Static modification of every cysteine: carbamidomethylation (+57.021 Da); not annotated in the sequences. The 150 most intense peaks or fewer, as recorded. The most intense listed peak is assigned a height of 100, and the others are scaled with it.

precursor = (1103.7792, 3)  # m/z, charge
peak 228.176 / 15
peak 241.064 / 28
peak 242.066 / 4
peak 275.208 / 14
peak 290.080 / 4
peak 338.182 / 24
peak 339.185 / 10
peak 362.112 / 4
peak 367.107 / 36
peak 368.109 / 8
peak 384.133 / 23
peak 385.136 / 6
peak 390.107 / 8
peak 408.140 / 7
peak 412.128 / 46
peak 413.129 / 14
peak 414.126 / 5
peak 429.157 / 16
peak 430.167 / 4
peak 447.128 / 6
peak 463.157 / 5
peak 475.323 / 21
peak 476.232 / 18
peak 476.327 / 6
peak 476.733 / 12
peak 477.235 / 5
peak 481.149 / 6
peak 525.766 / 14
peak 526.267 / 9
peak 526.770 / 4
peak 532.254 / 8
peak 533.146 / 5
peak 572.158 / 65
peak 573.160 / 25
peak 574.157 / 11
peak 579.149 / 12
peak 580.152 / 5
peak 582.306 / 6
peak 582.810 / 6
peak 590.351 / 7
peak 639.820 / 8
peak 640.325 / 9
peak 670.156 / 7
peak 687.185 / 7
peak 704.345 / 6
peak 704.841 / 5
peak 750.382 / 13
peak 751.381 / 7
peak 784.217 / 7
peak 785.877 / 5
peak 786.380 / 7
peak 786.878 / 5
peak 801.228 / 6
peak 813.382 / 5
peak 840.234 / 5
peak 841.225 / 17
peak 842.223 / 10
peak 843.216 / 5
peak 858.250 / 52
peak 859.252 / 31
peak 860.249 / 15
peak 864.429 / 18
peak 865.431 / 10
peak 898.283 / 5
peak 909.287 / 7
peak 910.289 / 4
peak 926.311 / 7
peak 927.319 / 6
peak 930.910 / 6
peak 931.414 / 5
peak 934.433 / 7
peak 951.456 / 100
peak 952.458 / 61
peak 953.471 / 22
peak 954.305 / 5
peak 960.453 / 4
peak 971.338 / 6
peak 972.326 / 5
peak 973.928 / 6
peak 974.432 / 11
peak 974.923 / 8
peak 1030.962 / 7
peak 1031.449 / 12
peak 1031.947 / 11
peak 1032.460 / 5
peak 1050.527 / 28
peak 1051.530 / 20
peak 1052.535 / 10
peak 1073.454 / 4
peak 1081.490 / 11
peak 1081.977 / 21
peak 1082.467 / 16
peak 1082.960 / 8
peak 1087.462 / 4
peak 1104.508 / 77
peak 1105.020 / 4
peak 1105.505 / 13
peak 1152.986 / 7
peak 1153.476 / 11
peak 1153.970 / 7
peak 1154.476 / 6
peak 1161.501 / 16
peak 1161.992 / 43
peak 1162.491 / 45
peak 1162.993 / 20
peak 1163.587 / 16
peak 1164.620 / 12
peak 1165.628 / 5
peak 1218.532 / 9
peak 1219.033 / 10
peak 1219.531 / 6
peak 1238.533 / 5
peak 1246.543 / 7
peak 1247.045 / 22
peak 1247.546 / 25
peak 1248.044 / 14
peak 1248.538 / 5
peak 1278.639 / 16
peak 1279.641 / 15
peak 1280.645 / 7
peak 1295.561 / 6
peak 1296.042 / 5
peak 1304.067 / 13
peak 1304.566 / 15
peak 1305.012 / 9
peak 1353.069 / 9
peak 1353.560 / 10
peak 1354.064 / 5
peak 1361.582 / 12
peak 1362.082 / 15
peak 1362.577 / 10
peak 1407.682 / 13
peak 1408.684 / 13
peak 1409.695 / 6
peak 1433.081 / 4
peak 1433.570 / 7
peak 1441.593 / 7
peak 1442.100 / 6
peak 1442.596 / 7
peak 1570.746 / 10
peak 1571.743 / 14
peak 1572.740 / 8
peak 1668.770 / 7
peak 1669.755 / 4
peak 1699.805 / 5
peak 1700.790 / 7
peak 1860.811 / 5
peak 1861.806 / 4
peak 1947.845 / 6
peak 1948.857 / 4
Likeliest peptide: CPGNCDNGLCTNSCEYEDLVSNCDSLKK, firm
Modified residues: only the fixed ones; Formula: C129H205N39O53S5; Precursor error: +0.3 ppm; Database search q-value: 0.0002; Protein's organism: Equus caballus; Precursor neutral mass: 3308.316 Da
Ion assignments:
ion	m/z
y2	275.208
y4	475.323
y5	590.351
y6	750.382
y7	864.429
y8	951.456
y8(2+)	476.232
y9	1050.527
y9(2+)	525.766
y10(2+)	582.306
y11	1278.639
y11(2+)	639.820
y12	1407.682
y12(2+)	704.345
y13	1570.746
y13(2+)	785.877
y14	1699.805
y16(2+)	973.928
y17(2+)	1030.962
y18(2+)	1081.490
y19(2+)	1161.501
y21(2+)	1246.543
b4	429.157
y8-NH3	934.433
y19-NH3(2+)	1152.986
b4-NH3	412.128
b5-NH3	572.158
b6-NH3	687.185
b7-NH3	801.228
b8-NH3	858.250
b9-NH3	971.338
internal-CE	290.080
internal-NSC	362.112
internal-NCD	390.107
internal-YED	408.140
internal-GNCD	447.128
b4-NH3 M+1	413.129
y4 M+1	476.327
y8(2+) M+1	476.733
y8(2+) M+2	477.235
y9(2+) M+1	526.267
y9(2+) M+2	526.770
b5-NH3 M+1	573.160
y10(2+) M+1	582.810
y11(2+) M+1	640.325
y12(2+) M+1	704.841
y6 M+1	751.381
y13(2+) M+1	786.380
y13(2+) M+2	786.878
b8-NH3 M+1	859.252
b8-NH3 M+2	860.249
y7 M+1	865.431
y8 M+1	952.458
y16(2+) M+1	974.432
y9 M+1	1051.530
y9 M+2	1052.535
y11 M+1	1279.641
y11 M+2	1280.645
y12 M+1	1408.684
y12 M+2	1409.695
y13 M+1	1571.743
y13 M+2	1572.740

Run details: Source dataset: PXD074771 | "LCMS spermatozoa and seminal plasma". Source organism: Equus caballus. Sample conditions: material: seminal plasma. Proteins were proteolysed with trypsin. Acquisition: HCD on Q Exactive HF.